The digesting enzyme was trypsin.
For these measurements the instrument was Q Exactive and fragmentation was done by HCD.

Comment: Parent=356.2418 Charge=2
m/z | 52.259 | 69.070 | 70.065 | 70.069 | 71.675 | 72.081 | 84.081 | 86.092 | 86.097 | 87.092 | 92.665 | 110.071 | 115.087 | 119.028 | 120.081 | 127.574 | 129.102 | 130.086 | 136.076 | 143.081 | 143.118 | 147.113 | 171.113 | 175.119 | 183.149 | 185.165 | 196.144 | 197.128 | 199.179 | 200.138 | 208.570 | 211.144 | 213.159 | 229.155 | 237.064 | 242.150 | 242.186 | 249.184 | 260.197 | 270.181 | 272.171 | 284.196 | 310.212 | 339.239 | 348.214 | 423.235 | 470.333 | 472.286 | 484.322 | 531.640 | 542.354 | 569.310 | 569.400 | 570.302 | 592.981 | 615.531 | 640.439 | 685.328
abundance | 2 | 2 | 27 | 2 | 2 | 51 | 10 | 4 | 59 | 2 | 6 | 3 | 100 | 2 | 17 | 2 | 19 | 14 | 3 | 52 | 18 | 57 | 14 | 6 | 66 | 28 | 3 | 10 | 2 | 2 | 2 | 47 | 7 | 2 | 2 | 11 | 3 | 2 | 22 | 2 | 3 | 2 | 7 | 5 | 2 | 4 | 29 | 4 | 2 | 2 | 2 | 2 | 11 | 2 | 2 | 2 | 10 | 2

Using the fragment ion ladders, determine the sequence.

The precursor ion at m/z 356.2418 carries charge 2+, so its neutral mass is 710.469 Da.

y fragments, read from the C-terminus, starting with one water and one proton (19.018):
y1 147.113: +128.095 = K
y2 260.197: +113.084 = L/I
y4 470.333: +210.136 = a mass that would fit L/I + P
y5 569.400: +99.067 = V
y6 640.439: +71.039 = A
What is left from the last y ion to MH+: 71.04 = A

Here is the b series, read from the N-terminus and starting from a proton (1.007):
b2 143.081: +142.074 = a gap consistent with A + A
b3 242.150: +99.069 = V

Result: AAV[gap 210.136]LK, incomplete where a mass is shown. I and L are not distinguished.

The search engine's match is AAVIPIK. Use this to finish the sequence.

IP weighs 210.137, for the gap of 210.136.
Total: 710.469 Da calculated, 710.469 Da from the precursor.

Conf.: 95%
Annotation: 70.065 [P immonium], 72.081 [V immonium], 84.081 [K-NH3 immonium], 86.097 [L/I immonium], 115.087 [a2], 129.102 [y1-H2O], 130.086 [y1-NH3], 143.081 [b2], 143.118 [internal-AV-CO], 147.113 [y1], 171.113 [internal-AV], 183.149 [internal-IP-CO], 185.165 [internal-VI-CO], 211.144 [internal-IP], 213.159 [internal-VI], 242.150 [b3], 242.186 [y2-H2O], 260.197 [y2], 284.196 [internal-AVI], 310.212 [internal-VIP], 339.239 [y3-H2O], 470.333 [y4], 569.400 [y5], 640.439 [y6]